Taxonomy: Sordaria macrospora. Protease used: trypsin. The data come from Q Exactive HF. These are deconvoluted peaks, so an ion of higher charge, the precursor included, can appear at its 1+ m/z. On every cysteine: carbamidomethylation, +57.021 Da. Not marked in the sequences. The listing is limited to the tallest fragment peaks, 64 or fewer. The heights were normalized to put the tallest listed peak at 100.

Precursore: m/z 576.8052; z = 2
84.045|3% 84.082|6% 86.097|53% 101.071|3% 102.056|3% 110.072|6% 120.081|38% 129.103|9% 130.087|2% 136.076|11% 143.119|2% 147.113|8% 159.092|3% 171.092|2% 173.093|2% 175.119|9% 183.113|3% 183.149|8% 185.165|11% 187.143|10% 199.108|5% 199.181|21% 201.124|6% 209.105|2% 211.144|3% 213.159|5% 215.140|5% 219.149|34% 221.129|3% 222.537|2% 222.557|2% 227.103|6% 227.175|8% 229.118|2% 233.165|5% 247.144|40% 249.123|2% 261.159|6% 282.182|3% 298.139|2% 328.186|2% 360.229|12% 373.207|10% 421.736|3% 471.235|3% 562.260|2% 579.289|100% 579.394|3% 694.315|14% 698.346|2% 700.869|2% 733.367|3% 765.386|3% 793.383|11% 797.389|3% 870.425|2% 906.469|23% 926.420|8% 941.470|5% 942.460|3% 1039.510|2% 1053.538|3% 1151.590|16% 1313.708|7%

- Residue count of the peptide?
  A total of 10 residues.

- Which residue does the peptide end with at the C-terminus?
  Arginine (R).

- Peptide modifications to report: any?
  No, none.

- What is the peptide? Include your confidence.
  VFLVDPGYSR
Match confidence: confident

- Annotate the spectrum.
  y5 at 579.29, immonium L/I at 86.10, b2 at 247.14, immonium F at 120.08, a2 at 219.15, y8 at 906.47, y6 at 694.32, b3 at 360.23, int LV-CO at 185.17, immonium Y at 136.08, y7 at 793.38, y1 at 175.12, int FL at 261.16, int FL-CO at 233.17, int LV at 213.16, y9 at 1053.54, y5-NH3 at 562.26, int LVD at 328.19

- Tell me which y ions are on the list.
  y1, y5, y6, y7, y8 and y9.

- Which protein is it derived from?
  Uncharacterized protein (SMACR_00980, A0A8S8ZKS6), residues 258 to 267.

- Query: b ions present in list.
  b2 and b3.